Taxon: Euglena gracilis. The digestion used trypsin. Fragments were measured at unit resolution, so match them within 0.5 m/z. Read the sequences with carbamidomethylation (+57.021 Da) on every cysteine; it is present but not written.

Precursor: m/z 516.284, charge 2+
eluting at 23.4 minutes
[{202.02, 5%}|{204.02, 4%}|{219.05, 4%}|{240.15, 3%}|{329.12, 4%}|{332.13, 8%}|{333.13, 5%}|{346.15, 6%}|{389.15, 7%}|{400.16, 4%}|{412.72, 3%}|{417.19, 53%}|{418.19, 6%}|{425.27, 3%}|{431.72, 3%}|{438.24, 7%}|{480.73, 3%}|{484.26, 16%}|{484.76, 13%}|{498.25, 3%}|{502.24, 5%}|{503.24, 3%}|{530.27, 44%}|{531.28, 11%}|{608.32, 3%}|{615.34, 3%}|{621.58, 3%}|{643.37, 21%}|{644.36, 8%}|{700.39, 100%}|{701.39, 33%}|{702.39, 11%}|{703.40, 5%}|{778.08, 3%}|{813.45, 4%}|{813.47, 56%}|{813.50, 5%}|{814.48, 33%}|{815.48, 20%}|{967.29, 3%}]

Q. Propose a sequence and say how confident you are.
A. AM(+15.99)IGLIAGGGR [99%]

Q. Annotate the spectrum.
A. {"346.15": "y4", "417.19": "y5", "530.27": "y6", "643.37": "y7", "700.39": "y8", "813.47": "y9", "480.73": "y10 2+", "219.05": "b2", "332.13": "b3", "389.15": "b4", "502.24": "b5", "615.34": "b6", "329.12": "y4-NH3", "400.16": "y5-NH3", "202.02": "b2-NH3", "484.26": "b5-H2O", "418.19": "y5 iso1", "531.28": "y6 iso1", "644.36": "y7 iso1", "701.39": "y8 iso1"}

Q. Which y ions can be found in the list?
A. y4, y5, y6, y7, y8, y9 and y10.